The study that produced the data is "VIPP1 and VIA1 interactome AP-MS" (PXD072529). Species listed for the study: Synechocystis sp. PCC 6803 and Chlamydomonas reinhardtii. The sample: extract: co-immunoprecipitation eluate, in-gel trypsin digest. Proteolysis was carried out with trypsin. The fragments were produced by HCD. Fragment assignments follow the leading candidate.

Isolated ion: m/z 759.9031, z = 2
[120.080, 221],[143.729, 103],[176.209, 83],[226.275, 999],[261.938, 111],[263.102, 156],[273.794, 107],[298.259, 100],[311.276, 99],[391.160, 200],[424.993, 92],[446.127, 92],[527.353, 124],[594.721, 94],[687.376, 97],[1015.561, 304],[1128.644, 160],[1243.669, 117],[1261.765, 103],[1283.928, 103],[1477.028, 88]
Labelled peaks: {"1015.561": "y10", "120.080": "Imm-F", "391.160": "b4", "1128.644": "y11", "527.353": "y5", "1243.669": "y12", "687.376": "y6"}
Sequences that fit:
1. GAFDIGATVC[Carbamidomethyl]PVAIK 0.90
Elemental formula: C68H111N17O20S | Error: +0.3 ppm | Explained intensity: 34% | Species: Chlamydomonas reinhardtii